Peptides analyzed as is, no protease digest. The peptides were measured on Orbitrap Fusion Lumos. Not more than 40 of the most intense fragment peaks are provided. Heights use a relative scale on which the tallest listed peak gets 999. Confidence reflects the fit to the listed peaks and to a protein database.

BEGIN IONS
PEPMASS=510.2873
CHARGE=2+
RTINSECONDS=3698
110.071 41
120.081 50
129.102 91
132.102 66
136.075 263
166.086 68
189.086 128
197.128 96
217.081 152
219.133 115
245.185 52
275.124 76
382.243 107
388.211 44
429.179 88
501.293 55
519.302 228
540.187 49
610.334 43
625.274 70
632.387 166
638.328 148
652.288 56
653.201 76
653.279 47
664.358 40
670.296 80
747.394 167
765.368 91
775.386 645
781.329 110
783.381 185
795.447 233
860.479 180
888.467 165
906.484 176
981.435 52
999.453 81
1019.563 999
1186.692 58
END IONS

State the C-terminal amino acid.
That is leucine or isoleucine (L/I).

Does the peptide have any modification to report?
Yep: cyclisation to pyroglutamate on the N-terminus.

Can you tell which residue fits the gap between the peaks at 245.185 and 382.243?
The gap equals 137.058 and corresponds to histidine (H), which has a residue mass of 137.059.

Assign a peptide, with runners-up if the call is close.
- (-17.03)-QIYLHHIL (prob. 0.99)

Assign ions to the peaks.
y1 132.102, y2 245.185, y3 382.243, y4 519.302, y5 632.387, y6 795.447, b5 638.328, b6 775.386, b7 888.467, y4-H2O 501.293, a2 197.128, a5 610.334, a6 747.394, a7 860.479, parent 1019.563, immonium H 110.071, immonium Y 136.075

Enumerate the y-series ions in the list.
y1, y2, y3, y4, y5 and y6.

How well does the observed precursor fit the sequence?
The error is 0.0 ppm relative to the theoretical m/z of 510.2873.